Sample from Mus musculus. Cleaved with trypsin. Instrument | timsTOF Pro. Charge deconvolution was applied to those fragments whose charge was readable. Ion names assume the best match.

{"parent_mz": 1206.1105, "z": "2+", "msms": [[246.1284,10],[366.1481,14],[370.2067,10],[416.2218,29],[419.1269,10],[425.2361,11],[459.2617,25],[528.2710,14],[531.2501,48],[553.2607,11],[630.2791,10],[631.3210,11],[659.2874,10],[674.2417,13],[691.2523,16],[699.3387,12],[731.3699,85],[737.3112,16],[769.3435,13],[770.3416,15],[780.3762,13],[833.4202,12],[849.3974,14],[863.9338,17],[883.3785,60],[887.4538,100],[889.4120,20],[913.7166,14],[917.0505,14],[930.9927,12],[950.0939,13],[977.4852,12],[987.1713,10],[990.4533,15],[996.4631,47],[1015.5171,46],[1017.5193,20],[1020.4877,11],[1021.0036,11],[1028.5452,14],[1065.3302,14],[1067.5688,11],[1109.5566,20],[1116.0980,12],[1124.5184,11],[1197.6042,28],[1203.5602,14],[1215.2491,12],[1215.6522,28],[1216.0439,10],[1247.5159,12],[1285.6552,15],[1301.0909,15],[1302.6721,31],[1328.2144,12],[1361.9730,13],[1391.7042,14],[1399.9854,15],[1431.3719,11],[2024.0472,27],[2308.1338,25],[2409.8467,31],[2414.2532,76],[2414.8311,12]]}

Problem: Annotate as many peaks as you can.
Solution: 416.2218: y4; 531.2501: y5 +N[Deamidated]; 731.3699: y7 +TV; 887.4538: y9 +GV; 1015.5171: y10 +Q; 1215.6522: y12 +SL; 1302.6721: y13 +S; 553.2607: b4; 769.3435: b6 +SE; 883.3785: b7 +N; 996.4631: b8 +I; 1109.5566: b9 +L; 1285.6552: y13-NH3; 1197.6042: prec-NH3²⁺

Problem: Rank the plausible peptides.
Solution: FEIYSENILSSLQGVTVN[Deamidated]GPSR - high, 98%

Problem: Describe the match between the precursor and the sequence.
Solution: Taking 1206.1081 as the calculated m/z, the error equals +2.0 ppm.

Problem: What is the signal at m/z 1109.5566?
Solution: mz=1109.5566; ion=b9; description=the first 9 residues (FEIYSENIL), charge 1+

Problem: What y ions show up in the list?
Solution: y4, y5, y7, y9, y10, y12 and y13.

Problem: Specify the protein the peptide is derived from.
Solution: Collagen alpha-6(VI) chain (Col6a6, Q8C6K9), residues 1253 to 1274.